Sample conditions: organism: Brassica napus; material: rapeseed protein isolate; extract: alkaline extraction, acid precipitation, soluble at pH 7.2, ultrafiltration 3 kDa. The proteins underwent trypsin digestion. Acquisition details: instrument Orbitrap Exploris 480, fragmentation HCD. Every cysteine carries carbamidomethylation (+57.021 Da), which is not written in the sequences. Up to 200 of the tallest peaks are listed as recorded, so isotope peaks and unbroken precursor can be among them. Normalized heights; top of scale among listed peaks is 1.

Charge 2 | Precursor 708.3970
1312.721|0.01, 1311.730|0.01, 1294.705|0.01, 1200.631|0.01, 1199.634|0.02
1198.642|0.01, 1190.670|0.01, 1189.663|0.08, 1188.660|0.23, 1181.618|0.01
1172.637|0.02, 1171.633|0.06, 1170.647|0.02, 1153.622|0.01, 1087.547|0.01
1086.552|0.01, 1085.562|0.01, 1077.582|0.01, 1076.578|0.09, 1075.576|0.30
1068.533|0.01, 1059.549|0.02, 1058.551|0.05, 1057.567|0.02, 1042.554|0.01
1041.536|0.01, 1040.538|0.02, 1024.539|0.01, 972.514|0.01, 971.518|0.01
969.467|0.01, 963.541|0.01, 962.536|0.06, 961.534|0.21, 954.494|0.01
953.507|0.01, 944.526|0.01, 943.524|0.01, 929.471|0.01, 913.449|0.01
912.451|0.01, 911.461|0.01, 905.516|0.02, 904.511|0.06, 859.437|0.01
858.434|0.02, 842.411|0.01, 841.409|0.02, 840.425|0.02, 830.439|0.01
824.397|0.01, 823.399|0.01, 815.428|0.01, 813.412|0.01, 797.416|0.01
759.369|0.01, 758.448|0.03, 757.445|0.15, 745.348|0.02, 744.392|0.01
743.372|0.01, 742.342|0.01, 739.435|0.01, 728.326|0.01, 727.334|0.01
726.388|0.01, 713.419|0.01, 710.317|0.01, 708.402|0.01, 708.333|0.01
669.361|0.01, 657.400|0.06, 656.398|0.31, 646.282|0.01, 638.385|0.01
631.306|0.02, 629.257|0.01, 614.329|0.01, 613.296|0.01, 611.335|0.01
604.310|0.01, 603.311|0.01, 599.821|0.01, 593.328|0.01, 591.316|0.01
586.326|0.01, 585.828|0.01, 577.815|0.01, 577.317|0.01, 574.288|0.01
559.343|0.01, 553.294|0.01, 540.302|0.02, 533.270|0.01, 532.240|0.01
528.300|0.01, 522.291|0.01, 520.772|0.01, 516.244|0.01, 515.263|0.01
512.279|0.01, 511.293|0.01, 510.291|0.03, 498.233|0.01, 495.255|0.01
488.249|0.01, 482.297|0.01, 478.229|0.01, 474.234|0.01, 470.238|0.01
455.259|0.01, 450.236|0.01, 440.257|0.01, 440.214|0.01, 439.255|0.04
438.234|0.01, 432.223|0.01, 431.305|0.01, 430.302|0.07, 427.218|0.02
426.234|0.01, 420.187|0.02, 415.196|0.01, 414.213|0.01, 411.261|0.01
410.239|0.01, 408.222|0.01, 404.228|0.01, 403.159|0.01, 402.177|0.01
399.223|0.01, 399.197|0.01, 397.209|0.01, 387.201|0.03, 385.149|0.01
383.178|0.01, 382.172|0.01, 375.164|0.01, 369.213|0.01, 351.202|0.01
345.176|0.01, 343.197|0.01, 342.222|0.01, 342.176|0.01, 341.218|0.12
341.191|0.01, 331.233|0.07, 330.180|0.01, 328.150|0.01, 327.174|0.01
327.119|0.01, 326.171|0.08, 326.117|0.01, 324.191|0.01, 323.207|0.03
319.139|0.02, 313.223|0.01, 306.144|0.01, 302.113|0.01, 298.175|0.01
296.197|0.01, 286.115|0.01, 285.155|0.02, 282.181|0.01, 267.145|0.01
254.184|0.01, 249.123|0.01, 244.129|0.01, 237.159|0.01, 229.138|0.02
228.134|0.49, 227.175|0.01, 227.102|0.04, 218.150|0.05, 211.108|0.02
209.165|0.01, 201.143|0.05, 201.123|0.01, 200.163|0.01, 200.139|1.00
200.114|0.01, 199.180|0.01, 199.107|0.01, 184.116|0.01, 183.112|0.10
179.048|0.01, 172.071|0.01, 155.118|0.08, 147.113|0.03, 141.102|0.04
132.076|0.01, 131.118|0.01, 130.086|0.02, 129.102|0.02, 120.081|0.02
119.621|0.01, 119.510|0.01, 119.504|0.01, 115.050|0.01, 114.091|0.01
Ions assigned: 147.11 = y1; 218.15 = y2; 331.23 = y3; 430.30 = y4; 559.34 = y5; 656.40 = y6; 757.45 = y7; 904.51 = y8; 961.53 = y9; 1075.58 = y10; 1188.66 = y11; 228.13 = b2; 341.22 = b3; 455.26 = b4; 512.28 = b5; 1085.56 = b10; 1198.64 = b11; 129.10 = y1-H2O; 130.09 = y1-NH3; 201.12 = y2-NH3; 638.39 = y6-H2O; 739.44 = y7-H2O; 943.52 = y9-H2O; 1057.57 = y10-H2O; 1058.55 = y10-NH3; 1170.65 = y11-H2O; 1171.63 = y11-NH3; 585.83 = y11-H2O 2+; 211.11 = b2-NH3; 323.21 = b3-H2O; 324.19 = b3-NH3; 438.23 = b4-NH3; 495.26 = b5-NH3; 743.37 = b7-NH3; 840.43 = b8-NH3; 969.47 = b9-NH3; 1068.53 = b10-NH3; 1181.62 = b11-NH3; 200.14 = a2; 313.22 = a3; 172.07 = int. NG; 199.11 = int. TP; 199.18 = int. IL-CO; 227.10 = int. PE; 227.18 = int. IL; 249.12 = int. FT; 285.16 = int. LNG; 306.14 = int. GFT; 319.14 = int. NGF; 326.17 = int. PEV; 328.15 = int. TPE; 420.19 = int. NGFT; 427.22 = int. TPEV; 432.22 = int. LNGF; 439.26 = int. PEVL; 510.29 = int. PEVLA; 120.08 = immonium F; 201.14 = a2 isotope; 229.14 = b2 isotope; 327.17 = int. PEV isotope; 342.22 = b3 isotope; 431.31 = y4 isotope; 440.26 = int. PEVL isotope; 511.29 = int. PEVLA isotope; 586.33 = y11-H2O 2+ isotope; 657.40 = y6 isotope; 758.45 = y7 isotope; 905.52 = y8 isotope; 944.53 = y9-H2O isotope; 962.54 = y9 isotope; 963.54 = y9 2nd isotope; 1059.55 = y10-NH3 isotope; 1076.58 = y10 isotope; 1077.58 = y10 2nd isotope; 1172.64 = y11-NH3 isotope; 1189.66 = y11 isotope; 1190.67 = y11 2nd isotope
Putative peptide: NILNGFTPEVLAK
Probability: 0.99
Not ruled out: n/a
Modified residues: none
Formula: C65H106N16O19
Mass error: -1.8 ppm
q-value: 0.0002
Precursor neutral mass: 1414.779 Da